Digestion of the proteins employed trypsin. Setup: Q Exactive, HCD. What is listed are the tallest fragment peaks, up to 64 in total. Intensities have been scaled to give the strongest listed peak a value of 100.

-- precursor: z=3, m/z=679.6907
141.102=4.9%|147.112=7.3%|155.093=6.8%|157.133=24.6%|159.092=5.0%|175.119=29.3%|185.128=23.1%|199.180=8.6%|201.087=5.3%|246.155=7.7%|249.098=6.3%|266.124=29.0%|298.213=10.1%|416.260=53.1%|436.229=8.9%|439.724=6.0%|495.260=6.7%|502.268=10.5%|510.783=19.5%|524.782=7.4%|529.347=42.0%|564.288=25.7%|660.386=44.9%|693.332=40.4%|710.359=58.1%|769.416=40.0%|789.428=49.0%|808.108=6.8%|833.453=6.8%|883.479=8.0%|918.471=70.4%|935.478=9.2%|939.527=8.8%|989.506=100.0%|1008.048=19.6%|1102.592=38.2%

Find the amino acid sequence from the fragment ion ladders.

The precursor sits at m/z 679.6907 with charge 3+, so the neutral mass is 2036.050 Da.

From the C-terminus, the y series, with water plus one proton (19.018) as its origin:
y1 175.119: +156.101 = R
y2 246.155: +71.036 = A
y4 416.260: +170.105 = perhaps A + V, or G + L/I (order unknown)
y5 529.347: +113.087 = L/I
y6 660.386: +131.039 = M
y7 789.428: +129.042 = E
y8 918.471: +129.043 = E
y9 989.506: +71.035 = A
y10 1102.592: +113.086 = L/I
Delta (MH+ - last y): 934.47 = an unresolved gap

b ladder, starting at 1.007 for a proton, read from the N-terminus:
b2 266.124: +265.117 = perhaps H + Q (order unknown)
b4 436.229: +170.105 = perhaps A + V, or G + L/I (order unknown)
b5 564.288: +128.059 = Q
b6 693.332: +129.044 = E
b ion 935.478: +242.146 = perhaps E + L/I, or K + N (order unknown)

So far the sequence reads {265.117}{170.105}QE{242.146}LAEEML{170.105}AR, with masses in place of the unread parts. L = Leu or Ile.

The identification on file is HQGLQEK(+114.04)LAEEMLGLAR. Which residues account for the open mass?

265.117 = HQ (calculated 265.117)
170.105 = GL (calculated 170.106)
242.146 = K(+114.04) (calculated 242.138)
170.105 = GL (calculated 170.106)
Calculated mass 2036.047 Da; observed 2036.050 Da.

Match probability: 0.99
Matched peaks: y1 (175.119), y2 (246.155), y4 (416.260), y5 (529.347), y6 (660.386), y7 (789.428), y8 (918.471), y9 (989.506), y9 2+ (495.260), y10 (1102.592), b2 (266.124), b4 (436.229), b5 (564.288), b6 (693.332), b7 (935.478), b8 2+ (524.782), b2-NH3 (249.098), int(LA-CO) (157.133), int(LA) (185.128), int(AE) (201.087)